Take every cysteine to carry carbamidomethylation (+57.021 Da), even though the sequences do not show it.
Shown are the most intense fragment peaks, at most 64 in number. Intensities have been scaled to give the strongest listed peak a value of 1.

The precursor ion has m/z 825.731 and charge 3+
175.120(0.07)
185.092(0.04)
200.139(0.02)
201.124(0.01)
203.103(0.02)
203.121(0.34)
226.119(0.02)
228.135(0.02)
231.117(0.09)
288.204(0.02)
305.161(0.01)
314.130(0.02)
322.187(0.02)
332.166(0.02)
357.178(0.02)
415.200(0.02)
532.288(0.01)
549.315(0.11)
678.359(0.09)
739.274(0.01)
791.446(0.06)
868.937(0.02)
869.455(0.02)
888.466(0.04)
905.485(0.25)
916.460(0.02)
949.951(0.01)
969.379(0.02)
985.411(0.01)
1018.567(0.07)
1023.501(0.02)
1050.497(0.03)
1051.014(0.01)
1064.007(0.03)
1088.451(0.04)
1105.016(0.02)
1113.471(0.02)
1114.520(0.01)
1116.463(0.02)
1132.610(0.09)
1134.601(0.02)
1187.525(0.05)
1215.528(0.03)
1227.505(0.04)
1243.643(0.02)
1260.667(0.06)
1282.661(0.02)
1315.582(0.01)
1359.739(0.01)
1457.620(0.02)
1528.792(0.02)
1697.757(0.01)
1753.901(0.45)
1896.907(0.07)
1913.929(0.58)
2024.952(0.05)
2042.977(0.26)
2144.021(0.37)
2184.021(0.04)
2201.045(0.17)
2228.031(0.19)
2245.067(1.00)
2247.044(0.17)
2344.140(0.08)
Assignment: no reliable match

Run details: The sample derives from Mus musculus. Enzymatic digestion was performed using trypsin. Spectra from Q Exactive HF.